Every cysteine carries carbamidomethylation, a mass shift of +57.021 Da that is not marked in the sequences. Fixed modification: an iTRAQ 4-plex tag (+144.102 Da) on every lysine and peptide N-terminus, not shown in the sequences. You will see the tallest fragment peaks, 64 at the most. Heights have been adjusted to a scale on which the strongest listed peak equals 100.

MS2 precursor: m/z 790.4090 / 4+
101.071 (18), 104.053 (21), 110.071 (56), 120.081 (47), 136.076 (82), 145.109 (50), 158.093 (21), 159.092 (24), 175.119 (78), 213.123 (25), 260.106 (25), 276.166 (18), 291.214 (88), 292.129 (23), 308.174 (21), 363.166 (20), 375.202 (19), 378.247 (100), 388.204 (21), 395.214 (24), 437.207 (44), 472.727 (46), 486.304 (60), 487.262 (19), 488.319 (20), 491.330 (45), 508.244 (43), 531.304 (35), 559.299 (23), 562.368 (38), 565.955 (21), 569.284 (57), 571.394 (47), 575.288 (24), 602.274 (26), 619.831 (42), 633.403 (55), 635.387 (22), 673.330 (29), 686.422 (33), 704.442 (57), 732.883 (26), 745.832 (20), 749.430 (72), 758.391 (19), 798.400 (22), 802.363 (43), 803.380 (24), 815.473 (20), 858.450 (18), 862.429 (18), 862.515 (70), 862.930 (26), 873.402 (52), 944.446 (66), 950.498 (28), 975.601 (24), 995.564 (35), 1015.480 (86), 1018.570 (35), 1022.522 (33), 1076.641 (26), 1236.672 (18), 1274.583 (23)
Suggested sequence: YFNPHYKPEMQAQCTLINFLVTR
Estimated probability: 0.99
PTMs: only the fixed ones; Formula: C139[13C]6H220N36[15N]2O37S2; Precursor error: -0.5 ppm; Matched intensity: 38%; Bonds covered: 15 of 22; Precursor neutral mass: 3157.607 Da; Order taken from the database: F2-N3, P4-K7, P8-E9, A12-Q13, L20-V21
Fragment annotation: [(101.07, "imm. Q"), (104.05, "imm. M"), (110.07, "imm. H"), (120.08, "imm. F"), (136.08, "imm. Y"), (145.11, "cleaved tag"), (158.09, "y1-17"), (175.12, "y1"), (276.17, "y2"), (308.17, "b1"), (375.20, "int. INF"), (488.32, "y4"), (569.28, "b3"), (575.29, "b11(3+)"), (619.83, "b7(2+)"), (635.39, "y5"), (732.88, "b9(2+)"), (749.43, "y6"), (798.40, "b10(2+)"), (862.43, "b11(2+)"), (862.52, "y7"), (862.93, "b11(2+) iso1"), (975.60, "y8"), (1076.64, "y9"), (1236.67, "y10")]

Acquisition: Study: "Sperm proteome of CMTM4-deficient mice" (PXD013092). The sample comes from Mus musculus. Experimental condition: material: sperm; itraq mix: Cmtm4 knockout and wild type. Protease: trypsin. Acquired on Q Exactive.